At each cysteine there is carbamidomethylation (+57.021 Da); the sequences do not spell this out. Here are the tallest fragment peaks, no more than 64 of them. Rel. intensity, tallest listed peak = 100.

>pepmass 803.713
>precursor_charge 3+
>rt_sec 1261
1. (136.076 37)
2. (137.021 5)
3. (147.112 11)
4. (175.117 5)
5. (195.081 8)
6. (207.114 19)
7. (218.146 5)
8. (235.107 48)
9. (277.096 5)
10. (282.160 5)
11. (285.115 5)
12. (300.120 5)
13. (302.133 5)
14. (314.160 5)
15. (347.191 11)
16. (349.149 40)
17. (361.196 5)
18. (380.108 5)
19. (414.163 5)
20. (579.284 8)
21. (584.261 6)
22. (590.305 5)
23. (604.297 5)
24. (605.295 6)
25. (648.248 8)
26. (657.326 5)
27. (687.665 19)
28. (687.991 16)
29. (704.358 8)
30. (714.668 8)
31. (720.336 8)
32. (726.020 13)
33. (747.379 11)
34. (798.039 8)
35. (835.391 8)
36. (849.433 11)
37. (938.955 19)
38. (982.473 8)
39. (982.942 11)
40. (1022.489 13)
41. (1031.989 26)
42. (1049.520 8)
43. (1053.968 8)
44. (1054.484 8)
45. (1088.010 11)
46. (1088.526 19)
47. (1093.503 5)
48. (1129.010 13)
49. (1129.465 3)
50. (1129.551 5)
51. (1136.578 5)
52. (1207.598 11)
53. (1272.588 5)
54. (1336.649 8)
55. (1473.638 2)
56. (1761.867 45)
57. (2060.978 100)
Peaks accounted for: 147.112 (y1); 218.146 (y2); 347.191 (y3); 590.305 (y5); 704.358 (y6); 835.391 (y7); 1049.520 (y9); 1136.578 (y10); 1207.598 (y11); 604.297 (y11++); 1336.649 (y12); 1761.867 (y16); 938.955 (y17++); 982.473 (y18++); 2060.978 (y19); 687.665 (y19+++); 1088.010 (y20++); 235.107 (b2); 349.149 (b3); 1031.989 (b19++); 1022.489 (y19-NH3++); 207.114 (a2); 798.039 (precursor-NH3+++); 300.120 (int. PSD); 302.133 (int. TEA); 414.163 (int. NPSD); 136.076 (immonium Y)
Putative peptide: YANPSDPLNTEASTLMNKDEAK
Est. probability: 0.99
Modified residues: none
Elemental formula: C101H161N27O39S
Calculated mass: 2408.1166 Da
Intensity explained: 68%
Bond coverage: 15 of 21
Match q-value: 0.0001

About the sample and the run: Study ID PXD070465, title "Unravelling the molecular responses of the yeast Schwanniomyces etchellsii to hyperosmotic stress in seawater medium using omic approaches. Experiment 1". Conditions of this sample: organism: Schwanniomyces etchellsii; strain: CECT 11406; material: yeast cells. For digestion, trypsin was used. Data acquired on TripleTOF 6600+.